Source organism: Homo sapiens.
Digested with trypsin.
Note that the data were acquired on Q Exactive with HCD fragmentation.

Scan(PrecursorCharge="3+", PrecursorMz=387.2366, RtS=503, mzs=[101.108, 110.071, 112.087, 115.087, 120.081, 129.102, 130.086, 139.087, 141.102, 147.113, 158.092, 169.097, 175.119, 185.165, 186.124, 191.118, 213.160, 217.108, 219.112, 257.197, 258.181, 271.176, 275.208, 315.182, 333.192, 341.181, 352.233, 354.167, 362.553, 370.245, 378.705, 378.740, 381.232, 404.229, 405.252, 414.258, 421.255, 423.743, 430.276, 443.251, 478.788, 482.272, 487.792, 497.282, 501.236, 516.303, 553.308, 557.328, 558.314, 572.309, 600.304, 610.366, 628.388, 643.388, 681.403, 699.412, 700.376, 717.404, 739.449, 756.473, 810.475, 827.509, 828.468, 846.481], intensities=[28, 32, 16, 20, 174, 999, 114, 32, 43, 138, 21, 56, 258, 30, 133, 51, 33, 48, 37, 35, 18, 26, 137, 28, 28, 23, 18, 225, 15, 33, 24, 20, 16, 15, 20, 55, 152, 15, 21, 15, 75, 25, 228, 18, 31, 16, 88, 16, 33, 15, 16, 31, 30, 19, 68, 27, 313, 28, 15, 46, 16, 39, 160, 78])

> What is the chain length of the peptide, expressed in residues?
A total of 10 residues.

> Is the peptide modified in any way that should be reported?
No, none to report.

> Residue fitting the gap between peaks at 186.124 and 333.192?
Taking the difference yields 147.068, in agreement with phenylalanine (F), residue mass 147.068.

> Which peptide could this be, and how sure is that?
GKFAIRPDKK
Confidence: 0.99

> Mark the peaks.
y(1) (147.113), y(2) (275.208), y(5) (643.388), y(6) (756.473), y(6) 2+ (378.740), y(7) (827.509), y(7) 2+ (414.258), y(8) 2+ (487.792), b(2) (186.124), b(3) (333.192), b(4) (404.229), b(8) 2+ (443.251), y(1)-H2O (129.102), y(1)-NH3 (130.086), y(2)-H2O (257.197), y(2)-NH3 (258.181), y(6)-NH3 (739.449), y(7)-NH3 (810.475), y(7)-H2O 2+ (405.252), y(8)-H2O 2+ (478.788), b(2)-NH3 (169.097), b(3)-H2O (315.182), b(3)-H2O 2+ (158.092), parent-H2O 3+ (381.232), internal PDK (341.181), internal IRPD (482.272), internal RPDK (497.282), imm. K (101.108), imm. R-NH3 (112.087), imm. F (120.081)

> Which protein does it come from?
NADH-cytochrome b5 reductase 3 (CYB5R3, P00387), residues 155 to 164.

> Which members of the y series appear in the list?
y1, y2, y5, y6, y7 and y8.